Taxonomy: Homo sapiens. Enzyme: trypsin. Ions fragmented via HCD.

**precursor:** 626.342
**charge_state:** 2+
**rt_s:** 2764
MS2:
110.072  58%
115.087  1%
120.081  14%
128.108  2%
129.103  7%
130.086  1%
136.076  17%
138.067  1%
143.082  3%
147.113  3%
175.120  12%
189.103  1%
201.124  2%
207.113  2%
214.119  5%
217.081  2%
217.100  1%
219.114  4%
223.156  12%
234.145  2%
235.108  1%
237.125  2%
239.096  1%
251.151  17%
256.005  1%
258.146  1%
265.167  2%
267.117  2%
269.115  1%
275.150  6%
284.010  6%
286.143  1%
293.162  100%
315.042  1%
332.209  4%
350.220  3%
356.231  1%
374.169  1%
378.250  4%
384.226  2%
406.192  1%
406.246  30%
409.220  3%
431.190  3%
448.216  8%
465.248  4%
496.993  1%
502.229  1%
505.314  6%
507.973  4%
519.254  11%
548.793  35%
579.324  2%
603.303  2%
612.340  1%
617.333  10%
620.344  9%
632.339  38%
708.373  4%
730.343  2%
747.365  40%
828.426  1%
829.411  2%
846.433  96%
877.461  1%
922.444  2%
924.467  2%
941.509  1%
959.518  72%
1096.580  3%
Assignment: [+42.0106]-IHLVDLAGSER 0.50; [+42.0106]-LHLVDLAGSER 0.50
Neutral mass: 1250.669 Da
Peak assignments (best match): 175.120 -> y1, 448.216 -> y4, 519.254 -> y5, 632.339 -> y6, 747.365 -> y7, 846.433 -> y8, 959.518 -> y9, 1096.580 -> y10, 548.793 -> y10^2+, 293.162 -> b2, 406.246 -> b3, 505.314 -> b4, 620.344 -> b5, 374.169 -> y3-NH3, 431.190 -> y4-NH3, 502.229 -> y5-NH3, 730.343 -> y7-NH3, 828.426 -> y8-H2O, 829.411 -> y8-NH3, 941.509 -> y9-H2O, 275.150 -> b2-H2O, 128.108 -> a1, 265.167 -> a2, 378.250 -> a3, 617.333 -> p-H2O^2+, 217.081 -> internal-SE, 223.156 -> internal-HL-CO, 251.151 -> internal-HL, 350.220 -> internal-HLV, 465.248 -> internal-HLVD, 110.072 -> imm. H